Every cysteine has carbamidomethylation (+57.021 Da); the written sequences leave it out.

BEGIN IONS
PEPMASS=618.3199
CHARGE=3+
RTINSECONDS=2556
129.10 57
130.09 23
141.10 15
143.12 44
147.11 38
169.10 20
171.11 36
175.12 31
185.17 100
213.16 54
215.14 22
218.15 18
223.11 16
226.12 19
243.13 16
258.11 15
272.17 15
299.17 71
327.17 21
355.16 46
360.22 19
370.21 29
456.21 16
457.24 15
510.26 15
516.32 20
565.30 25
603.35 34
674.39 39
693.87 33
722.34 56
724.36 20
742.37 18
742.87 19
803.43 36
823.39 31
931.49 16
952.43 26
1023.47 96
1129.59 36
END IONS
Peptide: GLQAPAGEPTQEASGVAAAK (near certain, 99%)
Calculated mass: 1851.9327 Da; Precursor mass error: +2.8 ppm; Organism: Homo sapiens; Order not shown by the fragments: G1-L2, P5-E8, P9-T10, G15-V16
Peak labels: 147.11 is y1 | 218.15 is y2 | 360.22 is y4 | 516.32 is y6 | 603.35 is y7 | 674.39 is y8 | 803.43 is y9 | 931.49 is y10 | 1129.59 is y12 | 565.30 is y12++ | 742.37 is y16++ | 171.11 is b2 | 299.17 is b3 | 370.21 is b4 | 724.36 is b8 | 129.10 is y1-H2O | 130.09 is y1-NH3 | 457.24 is y10-H2O++ | 143.12 is a2 | 141.10 is internal AP-CO | 169.10 is internal AP | 226.12 is internal PAG | 258.11 is internal QE | 327.17 is internal PTQ | 355.16 is internal PAGE | 456.21 is internal EPTQ | 742.87 is y16++ 13C

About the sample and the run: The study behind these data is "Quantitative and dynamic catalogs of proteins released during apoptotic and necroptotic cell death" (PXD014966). Taxon: Homo sapiens. The study maps proteins released by human myeloid cells undergoing TNF-induced apoptosis or necroptosis using label-free proteomics in time-course experiments. These runs are total proteomes of cells treated with vehicle, a caspase inhibitor, or TNF plus a SMAC mimetic for 1 to 7 hours. Proteolysis: trypsin. Ions fragmented via HCD.